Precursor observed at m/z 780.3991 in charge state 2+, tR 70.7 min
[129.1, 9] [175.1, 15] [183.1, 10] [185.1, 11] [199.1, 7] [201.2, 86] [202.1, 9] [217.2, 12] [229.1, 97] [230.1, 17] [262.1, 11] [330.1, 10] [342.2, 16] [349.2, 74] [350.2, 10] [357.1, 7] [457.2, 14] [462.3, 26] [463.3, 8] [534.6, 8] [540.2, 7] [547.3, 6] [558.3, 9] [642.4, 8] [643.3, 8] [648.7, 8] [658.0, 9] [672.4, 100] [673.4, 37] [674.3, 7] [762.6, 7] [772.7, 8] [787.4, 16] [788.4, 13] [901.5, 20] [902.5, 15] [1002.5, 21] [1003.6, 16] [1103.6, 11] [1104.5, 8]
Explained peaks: 175.1 y1 | 201.2 a2 | 229.1 b2 | 262.1 y2 | 342.2 b3 | 349.2 y3 | 350.2 y3 isotope | 457.2 b4 | 462.3 y4 | 463.3 y4 isotope | 540.2 b5-H2O | 558.3 b5 | 672.4 y6 | 673.4 y6 isotope | 787.4 y7 | 901.5 y8 | 902.5 y8 isotope | 1002.5 y9 | 1003.6 y9 isotope | 1103.6 y10 | 1104.5 y10 isotope
Rank 1: DLLDTTNDPIISSR
Certainty: 99%
Elemental formula: C65H110N18O26
Calculated monoisotopic mass: 1558.7839 Da
Intensity explained: 78%
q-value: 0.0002
Source protein: Peptidase M61 (N4G62_17410, A0ABU5LV56)
Protein positions: 401-414
Neutral mass: 1558.784 Da
Stretches of unproven order: D1-L2, P9-I10

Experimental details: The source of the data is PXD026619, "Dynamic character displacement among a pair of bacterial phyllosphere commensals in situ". Species listed for the study: Rhizobium sp. Leaf68 and Sphingomonas sp. Leaf257. Cell pellets lysed in urea with sonication, reduced, alkylated, trypsin digested, C18 desalted; analysed by nanoUPLC on Orbitrap Fusion Tribrid, 3% ACN/0.1% FA resolubilization. For digestion, trypsin was used. Setup: Orbitrap Fusion, HCD. MS2 resolution: low (0.5 m/z tolerance).